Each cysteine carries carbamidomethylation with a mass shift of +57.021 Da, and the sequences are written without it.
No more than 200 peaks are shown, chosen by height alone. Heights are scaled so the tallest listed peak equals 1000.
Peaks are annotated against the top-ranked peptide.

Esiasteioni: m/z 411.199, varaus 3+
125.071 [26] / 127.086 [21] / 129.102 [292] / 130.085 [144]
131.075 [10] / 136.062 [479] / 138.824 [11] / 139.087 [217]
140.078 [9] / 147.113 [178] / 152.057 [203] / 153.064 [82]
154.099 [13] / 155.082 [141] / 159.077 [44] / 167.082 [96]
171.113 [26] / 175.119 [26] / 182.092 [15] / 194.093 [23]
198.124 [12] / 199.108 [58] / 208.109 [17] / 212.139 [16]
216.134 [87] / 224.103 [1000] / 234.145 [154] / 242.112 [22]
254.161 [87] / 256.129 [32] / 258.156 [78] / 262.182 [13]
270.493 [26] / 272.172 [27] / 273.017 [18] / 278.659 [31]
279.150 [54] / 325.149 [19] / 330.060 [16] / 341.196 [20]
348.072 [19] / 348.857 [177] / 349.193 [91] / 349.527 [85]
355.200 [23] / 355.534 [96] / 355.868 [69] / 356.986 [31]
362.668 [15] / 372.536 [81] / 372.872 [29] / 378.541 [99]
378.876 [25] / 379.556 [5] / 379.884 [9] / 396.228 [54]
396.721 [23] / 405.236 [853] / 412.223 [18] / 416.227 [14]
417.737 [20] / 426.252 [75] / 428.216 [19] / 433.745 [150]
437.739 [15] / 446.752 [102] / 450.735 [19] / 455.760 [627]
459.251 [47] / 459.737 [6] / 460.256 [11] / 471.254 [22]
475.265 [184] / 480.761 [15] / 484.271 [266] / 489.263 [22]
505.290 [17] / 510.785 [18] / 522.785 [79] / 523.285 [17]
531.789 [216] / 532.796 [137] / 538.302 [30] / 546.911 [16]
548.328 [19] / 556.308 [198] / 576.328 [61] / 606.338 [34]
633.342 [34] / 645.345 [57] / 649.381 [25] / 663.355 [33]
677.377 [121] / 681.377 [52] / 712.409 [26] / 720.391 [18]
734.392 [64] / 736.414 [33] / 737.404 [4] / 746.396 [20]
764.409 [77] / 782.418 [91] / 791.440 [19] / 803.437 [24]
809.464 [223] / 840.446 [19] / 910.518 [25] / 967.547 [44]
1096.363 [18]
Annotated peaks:
147.11 y(1)
234.15 y(2)
556.31 y(6)
278.66 y(6)^2
712.41 y(7)
809.46 y(8)
405.24 y(8)^2
910.52 y(9)
455.76 y(9)^2
484.27 y(10)^2
355.53 y(11)^3
129.10 y(1)-H2O
130.09 y(1)-NH3
216.13 y(2)-H2O
538.30 y(6)-H2O
396.23 y(8)-H2O^2
396.72 y(8)-NH3^2
446.75 y(9)-H2O^2
475.27 y(10)-H2O^2
167.08 b(2)-H3PO4
224.10 b(3)-H3PO4
325.15 b(4)-H3PO4
450.74 b(10)-H3PO4^2
378.54 precursor-H3PO4^3
127.09 int(PG-CO)
155.08 int(PG)
159.08 int(GT)
171.11 int(TP-CO)
199.11 int(TP)
254.16 int(PR)
256.13 int(PGT)
505.29 int(PRPPG)
576.33 int(PRPPGA)
606.34 int(PGTPRP)
355.87 y(11)^3+i
378.88 precursor-H3PO4^3+i
Top candidate: S[+79.9663]PGTPRPPGASK
Posterior probability: 0.99
Modifications: phosphorylation on S1
Theoretical neutral mass: 1230.5758 Da
Explained intensity: 60%
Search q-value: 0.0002
Source protein: Coiled-coil domain-containing protein 9 (CCDC9, Q9Y3X0)
Stretches of unproven order: P7-A10

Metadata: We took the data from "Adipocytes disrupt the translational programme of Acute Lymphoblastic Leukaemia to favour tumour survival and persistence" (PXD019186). Taxon: Homo sapiens. Experimental condition: strain: Nalm-6; material: leukaemia cells isolated from co-culture; health: acute lymphoblastic leukaemia; medium: RPMI 1640 with 10% FBS; extract: phosphopeptides (TiO2 enrichment). Digestion: trypsin. Run on Q Exactive.